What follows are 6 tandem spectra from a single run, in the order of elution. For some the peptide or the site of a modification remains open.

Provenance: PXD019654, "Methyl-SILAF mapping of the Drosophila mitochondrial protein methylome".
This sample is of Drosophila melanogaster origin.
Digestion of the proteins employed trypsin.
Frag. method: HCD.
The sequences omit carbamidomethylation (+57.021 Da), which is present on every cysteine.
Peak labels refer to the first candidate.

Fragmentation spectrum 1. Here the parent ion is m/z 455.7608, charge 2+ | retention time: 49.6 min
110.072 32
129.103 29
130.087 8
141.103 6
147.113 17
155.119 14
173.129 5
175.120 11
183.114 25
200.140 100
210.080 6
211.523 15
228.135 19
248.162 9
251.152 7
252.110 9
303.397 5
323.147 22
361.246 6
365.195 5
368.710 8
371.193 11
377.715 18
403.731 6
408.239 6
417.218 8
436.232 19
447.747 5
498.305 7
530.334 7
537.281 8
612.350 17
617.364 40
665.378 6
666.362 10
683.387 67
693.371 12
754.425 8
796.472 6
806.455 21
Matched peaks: 147.11 = y1 | 248.16 = y2 | 361.25 = y3 | 498.31 = y4 | 612.35 = y5 | 683.39 = y6 | 796.47 = y7 | 228.14 = b2 | 129.10 = y1-H2O | 130.09 = y1-NH3 | 665.38 = y6-H2O | 666.36 = y6-NH3 | 200.14 = a2 | 251.15 = int HL | 252.11 = int NH | 323.15 = int ANH | 365.20 = int NHL | 436.23 = int LANH | 110.07 = Imm-H
Putative IDs:
  NLANHLTK (prob. 0.99)

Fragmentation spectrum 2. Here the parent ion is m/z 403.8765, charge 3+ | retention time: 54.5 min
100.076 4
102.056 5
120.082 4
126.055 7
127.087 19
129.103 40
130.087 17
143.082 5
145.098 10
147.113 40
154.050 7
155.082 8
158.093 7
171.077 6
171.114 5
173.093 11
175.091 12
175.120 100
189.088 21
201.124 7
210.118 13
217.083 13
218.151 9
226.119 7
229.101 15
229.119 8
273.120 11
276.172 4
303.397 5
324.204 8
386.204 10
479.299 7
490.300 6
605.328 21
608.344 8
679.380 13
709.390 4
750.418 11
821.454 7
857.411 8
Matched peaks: 147.11 = y1 | 479.30 = y4 | 608.34 = y5 | 679.38 = y6 | 750.42 = y7 | 821.45 = y8 | 217.08 = b2 | 129.10 = y1-H2O | 130.09 = y1-NH3 | 189.09 = a2 | 102.06 = Imm-E | 120.08 = Imm-F
Putative IDs:
  SEATAAAEFKGK (prob. 0.98)

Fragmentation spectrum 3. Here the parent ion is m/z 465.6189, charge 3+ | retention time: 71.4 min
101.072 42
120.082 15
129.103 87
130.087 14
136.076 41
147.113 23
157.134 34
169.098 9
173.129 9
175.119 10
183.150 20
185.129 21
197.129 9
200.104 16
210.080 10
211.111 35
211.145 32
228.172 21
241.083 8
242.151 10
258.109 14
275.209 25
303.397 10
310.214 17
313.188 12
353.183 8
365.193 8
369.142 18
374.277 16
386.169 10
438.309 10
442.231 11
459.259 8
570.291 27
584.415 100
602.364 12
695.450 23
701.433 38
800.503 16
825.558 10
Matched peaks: 147.11 = y1 | 275.21 = y2 | 374.28 = y3 | 584.42 = y5 | 825.56 = y7 | 185.13 = b2 | 313.19 = b3 | 442.23 = b4 | 570.29 = b5 | 129.10 = y1-H2O | 130.09 = y1-NH3 | 695.45 = y6-NH3 | 157.13 = a2 | 310.21 = int PLV | 386.17 = int QEQ | 438.31 = int PLVK | 101.07 = Imm-Q
Putative IDs:
  LAQEQIQPLVKK (prob. 0.99)

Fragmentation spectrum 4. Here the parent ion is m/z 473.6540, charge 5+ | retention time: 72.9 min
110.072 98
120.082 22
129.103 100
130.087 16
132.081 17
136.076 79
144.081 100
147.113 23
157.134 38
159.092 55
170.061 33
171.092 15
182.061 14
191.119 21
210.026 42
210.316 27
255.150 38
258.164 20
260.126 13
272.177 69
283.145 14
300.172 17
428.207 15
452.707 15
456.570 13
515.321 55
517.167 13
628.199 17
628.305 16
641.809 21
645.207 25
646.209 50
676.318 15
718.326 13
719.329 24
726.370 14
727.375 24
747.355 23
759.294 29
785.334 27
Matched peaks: 147.11 = y1 | 515.32 = y5 | 258.16 = y5 2+ | 452.71 = b9 2+ | 641.81 = b13 2+ | 428.21 = b13 3+ | 129.10 = y1-H2O | 130.09 = y1-NH3 | 110.07 = Imm-H | 136.08 = Imm-Y
Putative IDs:
  HQSGHNSGVIHAGIYYKPGTLK (prob. 0.60)

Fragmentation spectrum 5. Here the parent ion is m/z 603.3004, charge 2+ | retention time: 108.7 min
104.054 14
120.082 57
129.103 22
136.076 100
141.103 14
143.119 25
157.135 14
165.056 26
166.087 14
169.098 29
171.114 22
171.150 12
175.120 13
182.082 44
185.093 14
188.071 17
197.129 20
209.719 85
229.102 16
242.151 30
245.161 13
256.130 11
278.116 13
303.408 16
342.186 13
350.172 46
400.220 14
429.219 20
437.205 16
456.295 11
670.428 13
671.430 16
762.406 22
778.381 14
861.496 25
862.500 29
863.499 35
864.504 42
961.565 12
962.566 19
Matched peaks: 182.08 = y1 | 350.17 = y3 | 437.21 = y4 | 778.38 = y7 | 171.11 = b2 | 242.15 = b3 | 143.12 = a2 | 256.13 = int SPA | 342.19 = int PML | 429.22 = int PMLS | 104.05 = Imm-M | 136.08 = Imm-Y
Putative IDs:
  GLAGEPMLSPAY (prob. 0.99)

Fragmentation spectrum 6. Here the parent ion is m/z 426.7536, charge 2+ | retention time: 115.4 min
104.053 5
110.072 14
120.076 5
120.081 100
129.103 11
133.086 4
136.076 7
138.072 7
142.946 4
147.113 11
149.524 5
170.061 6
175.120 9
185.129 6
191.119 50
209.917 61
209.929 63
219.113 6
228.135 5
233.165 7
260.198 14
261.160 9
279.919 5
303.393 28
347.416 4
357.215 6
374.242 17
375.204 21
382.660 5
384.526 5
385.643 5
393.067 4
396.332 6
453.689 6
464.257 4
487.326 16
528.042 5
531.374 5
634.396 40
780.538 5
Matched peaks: 147.11 = y1 | 260.20 = y2 | 374.24 = y3 | 487.33 = y4 | 634.40 = y5 | 219.11 = b2 | 129.10 = y1-H2O | 357.22 = y3-NH3 | 191.12 = a2 | 228.14 = int IN | 233.17 = int FI-CO | 261.16 = int FI | 375.20 = int FIN | 120.08 = Imm-F
Putative IDs:
  AFFINLK (prob. 0.99)